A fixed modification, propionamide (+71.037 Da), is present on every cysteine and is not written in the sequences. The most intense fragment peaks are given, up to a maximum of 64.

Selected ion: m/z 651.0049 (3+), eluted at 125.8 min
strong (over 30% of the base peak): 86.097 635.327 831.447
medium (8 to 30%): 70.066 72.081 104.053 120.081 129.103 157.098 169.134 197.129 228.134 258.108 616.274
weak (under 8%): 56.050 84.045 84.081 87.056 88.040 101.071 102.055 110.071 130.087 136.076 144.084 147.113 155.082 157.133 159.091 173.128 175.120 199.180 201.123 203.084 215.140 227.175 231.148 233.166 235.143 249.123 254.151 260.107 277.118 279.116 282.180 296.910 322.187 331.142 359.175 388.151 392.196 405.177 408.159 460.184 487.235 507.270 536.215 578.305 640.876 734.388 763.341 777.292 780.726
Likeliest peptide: [Carbamyl]-LAMQEFMILPVGAANFR
Match confidence: 90%
Monoisotopic mass: 1949.9856 Da
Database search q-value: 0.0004
Observed mass: 1949.993 Da
Order taken from the database: M7-L9, A14-N15
Labelled peaks: imm. P 70.066; imm. V 72.081; imm. E-H2O 84.045; imm. L/I 86.097; imm. N 87.056; imm. Q 101.071; imm. E 102.055; imm. M 104.053; imm. F 120.081; a1 129.103; b1 157.098; int(PV-CO) 169.134; y1 175.120; int(PV) 197.129; int(IL-CO) 199.180; int(AM) 203.084; int(IL) 227.175; b2 228.134; int(EF-CO) 249.123; int(PVG) 254.151; int(QE) 258.108; int(MQ) 260.107; int(EF) 277.118; int(FM) 279.116; y2 322.187; int(AMQ) 331.142; b3 359.175; int(QEF) 405.177; int(EFM) 408.159; int(AMQE) 460.184; b4 487.235; y4 507.270; int(MQEF) 536.215; y5 578.305; b5 616.274; y6 635.327; y7 734.388; b6 763.341; y8 831.447

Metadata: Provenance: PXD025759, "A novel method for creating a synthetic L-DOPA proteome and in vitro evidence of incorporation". organism=Homo sapiens. Sample details: strain: SH-SY5Y; material: cell lysate tryptic digest (pooled, untreated cells); treatment: none (unconverted control digest); dose: none. The protein sample was treated with trypsin for digestion. MS/MS acquired on Q Exactive.